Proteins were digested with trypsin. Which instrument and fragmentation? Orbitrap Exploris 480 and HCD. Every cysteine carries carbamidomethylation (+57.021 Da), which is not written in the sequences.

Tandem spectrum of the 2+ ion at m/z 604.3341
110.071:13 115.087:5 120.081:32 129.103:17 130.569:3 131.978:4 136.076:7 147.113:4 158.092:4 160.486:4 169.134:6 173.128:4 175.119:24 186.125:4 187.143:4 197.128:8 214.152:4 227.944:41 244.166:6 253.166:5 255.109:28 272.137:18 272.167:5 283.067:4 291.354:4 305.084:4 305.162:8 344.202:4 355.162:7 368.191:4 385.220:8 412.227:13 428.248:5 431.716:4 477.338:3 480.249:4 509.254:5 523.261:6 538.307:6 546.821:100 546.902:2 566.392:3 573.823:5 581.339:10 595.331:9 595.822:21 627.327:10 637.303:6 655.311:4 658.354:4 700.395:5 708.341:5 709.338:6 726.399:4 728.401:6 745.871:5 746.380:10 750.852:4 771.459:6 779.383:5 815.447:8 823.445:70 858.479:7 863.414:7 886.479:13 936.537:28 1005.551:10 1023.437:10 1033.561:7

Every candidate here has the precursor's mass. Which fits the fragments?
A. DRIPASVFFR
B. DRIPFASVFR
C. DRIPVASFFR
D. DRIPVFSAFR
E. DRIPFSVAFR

Candidate D.

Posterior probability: 0.99
Fragment annotation:
y1	175.119
y4	480.249
y5	627.327
y6	726.399
y7	823.445
y7^2+	412.227
y8	936.537
y9^2+	546.821
b2	272.137
b3	385.220
b5	581.339
b6	728.401
b7	815.447
b8	886.479
b9	1033.561
y1-NH3	158.092
y2-NH3	305.162
y9-NH3^2+	538.307
b2-NH3	255.109
b3-NH3	368.191
a8	858.479
a9	1005.551
parent-H2O^2+	595.331
parent-NH3^2+	595.822
internal PV-CO	169.134
internal PV	197.128
Imm-F	120.081